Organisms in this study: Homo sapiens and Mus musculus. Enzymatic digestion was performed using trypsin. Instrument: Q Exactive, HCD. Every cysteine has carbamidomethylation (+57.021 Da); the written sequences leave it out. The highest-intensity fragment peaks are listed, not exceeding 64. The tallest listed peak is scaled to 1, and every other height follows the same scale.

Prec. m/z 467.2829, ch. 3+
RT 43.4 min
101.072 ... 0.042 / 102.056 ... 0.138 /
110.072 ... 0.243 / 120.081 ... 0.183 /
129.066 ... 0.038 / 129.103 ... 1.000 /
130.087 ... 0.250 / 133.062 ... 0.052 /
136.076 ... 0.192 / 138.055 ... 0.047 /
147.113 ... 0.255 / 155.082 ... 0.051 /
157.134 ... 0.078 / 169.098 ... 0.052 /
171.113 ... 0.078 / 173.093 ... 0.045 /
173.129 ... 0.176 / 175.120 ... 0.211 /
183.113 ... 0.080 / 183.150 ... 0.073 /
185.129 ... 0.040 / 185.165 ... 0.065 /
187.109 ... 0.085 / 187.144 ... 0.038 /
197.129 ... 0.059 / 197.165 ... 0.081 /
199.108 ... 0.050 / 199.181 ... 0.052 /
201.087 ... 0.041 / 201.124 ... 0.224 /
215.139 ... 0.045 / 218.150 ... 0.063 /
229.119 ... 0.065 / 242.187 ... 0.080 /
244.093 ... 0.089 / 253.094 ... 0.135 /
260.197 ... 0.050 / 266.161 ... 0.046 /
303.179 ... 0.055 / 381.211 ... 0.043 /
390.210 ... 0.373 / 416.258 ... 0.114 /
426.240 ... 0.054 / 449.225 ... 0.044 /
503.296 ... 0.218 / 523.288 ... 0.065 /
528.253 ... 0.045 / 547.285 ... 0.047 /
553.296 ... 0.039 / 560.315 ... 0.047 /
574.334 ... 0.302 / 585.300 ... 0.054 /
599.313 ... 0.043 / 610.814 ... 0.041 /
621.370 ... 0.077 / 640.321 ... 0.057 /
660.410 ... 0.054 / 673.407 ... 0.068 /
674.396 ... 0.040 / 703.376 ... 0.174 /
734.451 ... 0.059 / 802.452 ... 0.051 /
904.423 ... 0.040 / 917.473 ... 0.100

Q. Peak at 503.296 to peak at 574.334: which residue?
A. Delta = 71.038; match: alanine (A) (residue mass 71.037).

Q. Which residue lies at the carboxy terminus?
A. Arginine, R.

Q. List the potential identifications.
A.
1. KLLKDVEALSQR	confident

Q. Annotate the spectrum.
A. y3 (390.210); y5 (574.334); y4 (503.296); y1 (175.120); y6 (703.376); immonium E (102.056); y8 (917.473); b2 (242.187); y9²⁺ (523.288); y2 (303.179); y7 (802.452); immonium Q (101.072)